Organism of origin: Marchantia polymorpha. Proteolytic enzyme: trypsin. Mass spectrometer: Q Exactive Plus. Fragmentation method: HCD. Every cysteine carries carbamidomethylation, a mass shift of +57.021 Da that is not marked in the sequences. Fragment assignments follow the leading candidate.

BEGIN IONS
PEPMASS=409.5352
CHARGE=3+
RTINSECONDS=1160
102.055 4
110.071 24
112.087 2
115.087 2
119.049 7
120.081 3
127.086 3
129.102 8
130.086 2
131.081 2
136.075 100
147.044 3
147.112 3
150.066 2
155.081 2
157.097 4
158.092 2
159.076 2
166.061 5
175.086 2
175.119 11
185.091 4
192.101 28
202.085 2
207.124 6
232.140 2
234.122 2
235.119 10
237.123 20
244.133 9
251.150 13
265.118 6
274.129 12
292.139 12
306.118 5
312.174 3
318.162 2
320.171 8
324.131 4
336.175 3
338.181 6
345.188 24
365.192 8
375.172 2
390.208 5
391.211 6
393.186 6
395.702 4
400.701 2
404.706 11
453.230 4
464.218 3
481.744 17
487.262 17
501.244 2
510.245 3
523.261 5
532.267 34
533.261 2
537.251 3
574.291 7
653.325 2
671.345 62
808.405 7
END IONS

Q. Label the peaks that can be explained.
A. y1 (175.119), y4 (390.208), y5 (487.262), y5(2+) (244.133), y6 (574.291), y7 (671.345), y7(2+) (336.175), y8 (808.405), y8(2+) (404.706), y9(2+) (453.230), y10(2+) (481.744), y11(2+) (532.267), b2 (265.118), y1-17 (158.092), y8-18(2+) (395.702), y11-18(2+) (523.261), a2 (237.123), int(GP-28) (127.086), int(TG-28) (131.081), int(GP) (155.081), int(PS-28) (157.097), int(TG) (159.076), int(PS) (185.091), int(PH-28) (207.124), int(PH) (235.119), int(GPH) (292.139), int(TGPH) (393.186), immonium H (110.071), immonium R-17 (112.087), immonium Y (136.075)

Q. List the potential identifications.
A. YTGPHPSPGGTR
Estimated confidence: 99%
Close rivals: none close

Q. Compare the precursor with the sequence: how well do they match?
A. m/z (calc) = 409.5353; error = -0.2 ppm.

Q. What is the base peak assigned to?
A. Ion immonium Y is the peak at m/z 136.075: the immonium ion of tyrosine.

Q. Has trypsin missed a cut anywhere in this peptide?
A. There are none.

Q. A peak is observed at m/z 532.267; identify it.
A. Assignment for m/z 532.267: y11(2+), i.e. the last 11 residues (TGPHPSPGGTR), charge 2+.